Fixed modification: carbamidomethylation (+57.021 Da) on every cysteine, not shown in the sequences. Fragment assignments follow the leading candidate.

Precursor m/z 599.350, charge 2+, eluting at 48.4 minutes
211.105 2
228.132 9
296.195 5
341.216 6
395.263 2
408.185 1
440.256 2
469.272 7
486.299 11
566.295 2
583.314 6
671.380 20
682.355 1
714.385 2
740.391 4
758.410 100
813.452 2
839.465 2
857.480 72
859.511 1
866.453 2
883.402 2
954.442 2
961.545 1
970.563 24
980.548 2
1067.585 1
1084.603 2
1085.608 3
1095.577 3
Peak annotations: y7 = 758.410 | y8 = 857.480 | y9 = 970.563 | y6 = 671.380 | y4 = 486.299 | b2 = 228.132 | y4-NH3 = 469.272 | y5-NH3 = 583.314 | b3 = 341.216 | y8-H2O = 839.465 | b2-NH3 = 211.105 | y10 = 1084.603 | y10-NH3 = 1067.585
Ranked matches:
1) LNIVSANPTLR	0.99
PTMs: none | Elemental formula: C52H92N16O16 | Calculated mass: 1196.6877 Da | Explained intensity: 88% | Bonds covered: 6 of 10 | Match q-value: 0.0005 | Observed mass: 1196.685 Da | Order not fixed by the main ion series: A6-N7, P8-R11

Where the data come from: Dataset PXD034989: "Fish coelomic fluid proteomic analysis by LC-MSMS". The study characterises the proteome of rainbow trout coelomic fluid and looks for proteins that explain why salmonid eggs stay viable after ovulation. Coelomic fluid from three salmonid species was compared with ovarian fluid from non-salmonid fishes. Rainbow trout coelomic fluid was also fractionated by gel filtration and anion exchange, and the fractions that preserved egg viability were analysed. Proteins were proteolysed with trypsin. Instrument | timsTOF Pro.